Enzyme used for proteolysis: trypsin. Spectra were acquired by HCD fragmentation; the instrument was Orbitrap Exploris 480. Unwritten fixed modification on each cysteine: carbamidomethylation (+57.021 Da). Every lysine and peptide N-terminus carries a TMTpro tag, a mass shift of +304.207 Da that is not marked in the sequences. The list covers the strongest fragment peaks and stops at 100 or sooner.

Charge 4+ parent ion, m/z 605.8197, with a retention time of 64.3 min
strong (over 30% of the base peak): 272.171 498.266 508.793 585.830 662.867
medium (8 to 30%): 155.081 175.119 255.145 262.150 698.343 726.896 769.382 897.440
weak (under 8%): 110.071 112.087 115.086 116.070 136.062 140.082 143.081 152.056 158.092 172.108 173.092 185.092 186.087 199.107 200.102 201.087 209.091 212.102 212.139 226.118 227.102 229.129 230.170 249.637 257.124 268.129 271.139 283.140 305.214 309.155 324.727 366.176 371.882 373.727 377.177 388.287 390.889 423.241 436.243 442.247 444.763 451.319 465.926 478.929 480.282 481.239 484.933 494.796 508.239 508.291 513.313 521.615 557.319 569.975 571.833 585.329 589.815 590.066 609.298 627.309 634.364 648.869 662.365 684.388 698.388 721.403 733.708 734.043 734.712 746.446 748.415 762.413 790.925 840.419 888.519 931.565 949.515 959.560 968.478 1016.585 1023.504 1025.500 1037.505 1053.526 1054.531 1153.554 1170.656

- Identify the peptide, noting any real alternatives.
  LRGDAAAGPGPGAGAGAAAEPEPR [0.99]

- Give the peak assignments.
  112.087 (immonium R-NH3), 115.086 (int AA-CO), 143.081 (int AA), 155.081 (int GP), 158.092 (y1-NH3), 173.092 (int AE-CO), 175.119 (y1), 186.087 (int GAG), 199.107 (int EP-CO), 200.102 (int AAG), 201.087 (int AE), 209.091 (int EP-H2O), 212.102 (int GPG), 226.118 (int AGP), 227.102 (int EP), 249.637 (y4(2+)), 255.145 (y2-NH3), 257.124 (int GAGA), 271.139 (int AAAG), 272.171 (y2), 283.140 (int AGPG), 305.214 (intact tag), 309.155 (int GPGP), 373.727 (b4(2+)), 444.763 (b6(2+)), 480.282 (b7(2+)), 481.239 (y4-NH3), 498.266 (y4), 508.793 (b8(2+)), 557.319 (b9(2+)), 585.830 (b10(2+)), 609.298 (y5-H2O), 627.309 (y5), 662.867 (b12(2+)), 698.343 (y6), 698.388 (b13(2+)), 726.896 (b14(2+)), 746.446 (b4), 762.413 (b15(2+)), 769.382 (y7), 790.925 (b16(2+)), 840.419 (y8), 888.519 (b6), 897.440 (y9), 931.565 (a7), 959.560 (b7), 968.478 (y10), 1016.585 (b8), 1025.500 (y11), 1153.554 (y13), 1170.656 (b10)